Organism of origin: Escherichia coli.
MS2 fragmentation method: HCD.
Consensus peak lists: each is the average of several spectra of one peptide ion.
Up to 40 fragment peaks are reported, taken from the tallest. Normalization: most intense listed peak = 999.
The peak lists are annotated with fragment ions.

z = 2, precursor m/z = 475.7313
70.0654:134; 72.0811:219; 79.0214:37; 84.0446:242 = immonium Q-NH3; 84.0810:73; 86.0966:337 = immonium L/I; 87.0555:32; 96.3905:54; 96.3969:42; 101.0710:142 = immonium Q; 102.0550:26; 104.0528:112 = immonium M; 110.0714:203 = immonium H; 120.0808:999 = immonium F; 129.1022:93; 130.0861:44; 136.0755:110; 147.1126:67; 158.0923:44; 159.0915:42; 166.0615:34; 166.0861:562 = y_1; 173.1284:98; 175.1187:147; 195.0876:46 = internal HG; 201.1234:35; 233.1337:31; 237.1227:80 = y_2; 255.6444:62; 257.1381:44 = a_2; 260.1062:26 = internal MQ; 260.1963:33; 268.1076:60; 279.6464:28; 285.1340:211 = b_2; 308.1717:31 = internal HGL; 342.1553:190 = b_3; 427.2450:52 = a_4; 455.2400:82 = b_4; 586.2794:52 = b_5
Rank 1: FHGLMQAF - near certain, 99%
Mods: none; Molecular formula: C45H63N11O10S; Calculated mass: 949.4480 Da; Intensity explained: 69%; Backbone bonds with an ion: 6 of 7; Residues whose order the peaks leave open: F1-H2